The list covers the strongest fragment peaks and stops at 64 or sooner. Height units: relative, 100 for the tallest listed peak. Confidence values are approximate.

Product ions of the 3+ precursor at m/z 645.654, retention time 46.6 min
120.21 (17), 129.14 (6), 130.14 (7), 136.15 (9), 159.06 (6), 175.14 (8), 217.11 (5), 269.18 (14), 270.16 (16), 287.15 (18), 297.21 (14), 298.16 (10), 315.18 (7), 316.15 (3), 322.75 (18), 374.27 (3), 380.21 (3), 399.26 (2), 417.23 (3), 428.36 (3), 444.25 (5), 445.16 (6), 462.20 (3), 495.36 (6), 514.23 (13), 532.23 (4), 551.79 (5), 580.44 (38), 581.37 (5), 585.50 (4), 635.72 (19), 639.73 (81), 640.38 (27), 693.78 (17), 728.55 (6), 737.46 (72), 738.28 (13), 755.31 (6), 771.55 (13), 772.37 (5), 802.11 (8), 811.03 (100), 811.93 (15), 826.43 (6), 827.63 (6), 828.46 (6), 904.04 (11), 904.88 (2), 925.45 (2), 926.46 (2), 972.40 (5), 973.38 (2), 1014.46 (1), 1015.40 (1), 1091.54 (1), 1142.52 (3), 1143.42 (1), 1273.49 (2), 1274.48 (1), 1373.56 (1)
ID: QWFSVQGITEDNRQAR
Estimated probability: 0.99
Molecular formula: C83H127N27O27; Theoretical neutral mass: 1933.9395 Da; Share of listed intensity explained: 69%; Cleavages seen: 11 of 15; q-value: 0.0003; Precursor neutral mass: 1933.940 Da
Peak annotations: 120.21 (imm F), 159.06 (imm W), 175.14 (y1), 287.15 (a2), 297.21 (b2-H2O), 315.18 (b2), 322.75 (y5++), 374.27 (y3), 380.21 (y6++), 444.25 (b3-H2O), 462.20 (b3), 495.36 (y8++), 532.23 (b4-NH3), 551.79 (y9++), 580.44 (y10++), 635.72 (y11-H2O++ or y11-NH3++), 639.73 (parent-H2O+++), 693.78 (y12++), 728.55 (y13-H2O++), 737.46 (y13++), 802.11 (y14-H2O++), 811.03 (y14++), 904.04 (y15++), 972.40 (y8-NH3), 973.38 (y8-NH3 13C), 1142.52 (y10-NH3), 1143.42 (y10-NH3 13C)

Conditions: The proteins underwent trypsin digestion. The measurements used Orbitrap Fusion as the mass spectrometer and HCD for fragmentation. Fragment m/z values are accurate only to about 0.5.